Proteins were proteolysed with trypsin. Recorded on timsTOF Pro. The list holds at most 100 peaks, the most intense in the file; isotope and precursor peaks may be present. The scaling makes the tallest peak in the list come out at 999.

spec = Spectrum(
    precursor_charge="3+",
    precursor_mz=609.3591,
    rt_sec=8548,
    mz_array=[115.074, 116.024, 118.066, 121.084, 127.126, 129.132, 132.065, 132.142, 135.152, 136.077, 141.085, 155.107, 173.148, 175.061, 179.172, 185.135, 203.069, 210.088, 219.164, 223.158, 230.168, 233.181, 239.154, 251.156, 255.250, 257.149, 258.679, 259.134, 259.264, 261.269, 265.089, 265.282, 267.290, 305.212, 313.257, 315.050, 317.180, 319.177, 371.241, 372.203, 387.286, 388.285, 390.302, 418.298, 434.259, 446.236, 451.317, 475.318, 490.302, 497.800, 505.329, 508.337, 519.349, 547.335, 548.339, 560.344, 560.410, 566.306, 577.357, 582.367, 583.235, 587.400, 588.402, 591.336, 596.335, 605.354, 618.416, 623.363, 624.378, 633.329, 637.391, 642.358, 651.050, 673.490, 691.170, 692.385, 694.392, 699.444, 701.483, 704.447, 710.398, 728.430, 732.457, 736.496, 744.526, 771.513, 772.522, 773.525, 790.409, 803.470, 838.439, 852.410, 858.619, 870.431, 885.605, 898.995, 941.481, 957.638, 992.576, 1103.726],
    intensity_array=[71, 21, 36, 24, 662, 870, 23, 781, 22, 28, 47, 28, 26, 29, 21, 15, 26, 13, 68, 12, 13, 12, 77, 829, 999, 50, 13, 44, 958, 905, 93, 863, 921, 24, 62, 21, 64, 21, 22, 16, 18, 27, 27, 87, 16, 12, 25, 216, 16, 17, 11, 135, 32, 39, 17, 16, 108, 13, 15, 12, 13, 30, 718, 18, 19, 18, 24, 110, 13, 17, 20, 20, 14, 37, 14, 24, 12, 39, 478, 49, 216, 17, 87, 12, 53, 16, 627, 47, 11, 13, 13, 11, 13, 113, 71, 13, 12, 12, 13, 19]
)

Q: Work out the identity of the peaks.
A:
m/z 451.317: y_1 +K(+304.21)
m/z 508.337: y_2 +G
m/z 623.363: y_3 +D
m/z 710.398: y_4 +S
m/z 870.431: y_5 +C(+57.02)
m/z 941.481: y_6 +A
m/z 418.298: b_1 +(+304.21)-L
m/z 475.318: b_2 +G
m/z 588.402: b_3 +L
m/z 701.483: b_4 +L
m/z 772.522: b_5 +A
m/z 885.605: b_6 +L
m/z 605.354: y_3-H2O
m/z 692.385: y_4-H2O
m/z 852.410: y_5-H2O
m/z 390.302: a_1
m/z 560.410: a_3
m/z 673.490: a_4
m/z 744.526: a_5
m/z 305.212: cleaved tag
m/z 127.126: reporter ion
m/z 129.132: reporter ion
m/z 132.142: reporter ion
m/z 135.152: reporter ion
m/z 773.525: b_5 isotope

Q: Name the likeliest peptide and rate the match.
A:
#1 (+304.21)-LGLLALAC(+57.02)SDGK(+304.21) (99%)

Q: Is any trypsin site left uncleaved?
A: None present.